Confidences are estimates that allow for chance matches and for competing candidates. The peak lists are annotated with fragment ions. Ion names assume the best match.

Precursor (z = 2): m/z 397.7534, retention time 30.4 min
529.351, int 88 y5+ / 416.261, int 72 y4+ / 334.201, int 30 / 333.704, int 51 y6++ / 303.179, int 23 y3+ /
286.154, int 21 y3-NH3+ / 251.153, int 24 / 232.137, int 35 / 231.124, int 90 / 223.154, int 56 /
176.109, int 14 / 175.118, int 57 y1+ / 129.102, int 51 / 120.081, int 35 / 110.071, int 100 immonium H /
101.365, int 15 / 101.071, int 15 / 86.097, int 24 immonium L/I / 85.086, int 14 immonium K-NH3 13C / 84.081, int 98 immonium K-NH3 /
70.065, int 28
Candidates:
1. KHILGAR	secure
Mods: none
Calculated mass: 793.4923 Da
Matched intensity: 58%
Bonds covered: 5 of 6
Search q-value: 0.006
Order not shown by the fragments: G5-A6

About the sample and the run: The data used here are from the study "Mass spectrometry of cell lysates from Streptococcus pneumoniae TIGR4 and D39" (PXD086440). Species in the dataset: Streptococcus pneumoniae TIGR4 and Streptococcus pneumoniae D39. Cleavage enzyme: trypsin. Measured on Q Exactive HF (HCD).